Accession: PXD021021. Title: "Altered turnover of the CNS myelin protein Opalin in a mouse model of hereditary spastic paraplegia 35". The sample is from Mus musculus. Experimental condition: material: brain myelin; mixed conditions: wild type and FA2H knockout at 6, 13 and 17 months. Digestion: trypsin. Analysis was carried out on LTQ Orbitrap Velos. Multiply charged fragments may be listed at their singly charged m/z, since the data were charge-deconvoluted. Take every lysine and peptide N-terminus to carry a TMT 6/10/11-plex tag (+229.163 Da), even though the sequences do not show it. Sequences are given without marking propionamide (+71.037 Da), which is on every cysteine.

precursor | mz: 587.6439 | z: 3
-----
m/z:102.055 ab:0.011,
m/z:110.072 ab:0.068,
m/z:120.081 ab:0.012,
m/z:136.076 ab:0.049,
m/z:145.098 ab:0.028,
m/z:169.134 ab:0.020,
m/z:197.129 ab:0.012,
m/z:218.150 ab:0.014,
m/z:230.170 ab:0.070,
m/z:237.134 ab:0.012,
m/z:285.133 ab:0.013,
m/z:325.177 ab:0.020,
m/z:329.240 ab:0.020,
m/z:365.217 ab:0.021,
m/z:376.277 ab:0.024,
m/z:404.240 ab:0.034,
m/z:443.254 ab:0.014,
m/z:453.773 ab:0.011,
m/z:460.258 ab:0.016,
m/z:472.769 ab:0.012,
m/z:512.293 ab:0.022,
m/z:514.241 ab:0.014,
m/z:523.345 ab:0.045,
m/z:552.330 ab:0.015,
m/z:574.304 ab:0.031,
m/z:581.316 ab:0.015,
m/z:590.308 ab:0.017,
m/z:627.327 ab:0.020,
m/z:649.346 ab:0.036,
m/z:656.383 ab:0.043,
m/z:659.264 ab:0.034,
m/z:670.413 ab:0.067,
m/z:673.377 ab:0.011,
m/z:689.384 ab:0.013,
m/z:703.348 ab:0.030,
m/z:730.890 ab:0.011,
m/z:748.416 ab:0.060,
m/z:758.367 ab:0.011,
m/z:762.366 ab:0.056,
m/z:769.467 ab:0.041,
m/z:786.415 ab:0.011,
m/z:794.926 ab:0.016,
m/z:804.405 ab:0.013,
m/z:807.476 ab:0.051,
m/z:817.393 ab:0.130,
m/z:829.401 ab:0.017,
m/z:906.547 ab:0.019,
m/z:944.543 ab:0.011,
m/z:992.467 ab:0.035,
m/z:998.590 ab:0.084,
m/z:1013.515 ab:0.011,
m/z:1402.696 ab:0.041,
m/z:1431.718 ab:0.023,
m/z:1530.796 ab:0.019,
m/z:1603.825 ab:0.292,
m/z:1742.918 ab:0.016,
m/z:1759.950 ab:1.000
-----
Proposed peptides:
1. Q(+0.98)TPVLYAMLDHSR: good, 85%
Modified residues: deamidation on Q1; Calculated mass: 1759.9130 Da; Precursor error: -1.8 ppm; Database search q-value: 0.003; Stretches of unproven order: P3-V4, D10-R13
Peak annotations:
m/z 514.241: y4+
m/z 627.327: y5+
m/z 758.367: y6+
m/z 829.401: y7+
m/z 992.467: y8+
m/z 1402.696: y12+
m/z 460.258: b2+
m/z 656.383: b4+
m/z 769.467: b5+
m/z 110.072: imm. H
m/z 136.076: imm. Y
m/z 230.170: whole tag